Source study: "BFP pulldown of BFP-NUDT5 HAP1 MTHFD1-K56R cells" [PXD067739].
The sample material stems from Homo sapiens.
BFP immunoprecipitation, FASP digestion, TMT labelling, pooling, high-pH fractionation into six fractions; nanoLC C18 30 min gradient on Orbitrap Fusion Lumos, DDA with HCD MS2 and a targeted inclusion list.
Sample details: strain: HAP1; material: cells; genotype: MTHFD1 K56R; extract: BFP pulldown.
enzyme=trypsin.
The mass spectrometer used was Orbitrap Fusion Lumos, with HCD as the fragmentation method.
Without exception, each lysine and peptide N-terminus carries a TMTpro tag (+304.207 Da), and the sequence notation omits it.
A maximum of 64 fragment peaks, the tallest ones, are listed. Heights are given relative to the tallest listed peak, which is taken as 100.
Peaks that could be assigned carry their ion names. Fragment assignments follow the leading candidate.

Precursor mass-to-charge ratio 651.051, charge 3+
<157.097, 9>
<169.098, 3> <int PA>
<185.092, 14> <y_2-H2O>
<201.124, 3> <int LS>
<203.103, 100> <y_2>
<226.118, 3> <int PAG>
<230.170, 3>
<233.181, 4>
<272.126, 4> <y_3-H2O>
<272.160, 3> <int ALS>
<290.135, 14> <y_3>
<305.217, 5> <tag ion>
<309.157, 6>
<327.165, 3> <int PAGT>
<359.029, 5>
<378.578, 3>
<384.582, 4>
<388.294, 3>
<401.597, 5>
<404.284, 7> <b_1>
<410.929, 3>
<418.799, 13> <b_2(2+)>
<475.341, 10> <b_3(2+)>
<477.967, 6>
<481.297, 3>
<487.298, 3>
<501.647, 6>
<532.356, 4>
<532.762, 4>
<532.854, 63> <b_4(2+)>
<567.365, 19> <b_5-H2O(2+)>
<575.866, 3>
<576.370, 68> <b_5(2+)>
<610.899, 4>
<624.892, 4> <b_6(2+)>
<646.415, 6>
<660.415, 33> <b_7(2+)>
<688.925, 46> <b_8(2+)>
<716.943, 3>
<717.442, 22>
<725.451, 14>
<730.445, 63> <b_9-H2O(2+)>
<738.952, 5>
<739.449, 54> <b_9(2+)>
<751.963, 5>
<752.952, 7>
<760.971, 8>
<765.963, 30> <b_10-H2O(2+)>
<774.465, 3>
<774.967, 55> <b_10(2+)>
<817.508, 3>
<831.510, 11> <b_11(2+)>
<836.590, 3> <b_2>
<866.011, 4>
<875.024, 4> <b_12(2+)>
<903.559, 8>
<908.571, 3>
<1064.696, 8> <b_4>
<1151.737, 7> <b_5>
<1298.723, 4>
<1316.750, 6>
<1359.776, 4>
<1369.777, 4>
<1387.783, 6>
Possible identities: {"VKLDSPAGTALSPS": "near certain"}
PTMs: only the fixed ones
Monoisotopic mass: 1950.1283 Da
Share of listed intensity explained: 77%
Bonds covered: 12 of 13
Taxon: Homo sapiens
Neutral mass: 1950.131 Da
Specificity: one end was not made by the enzyme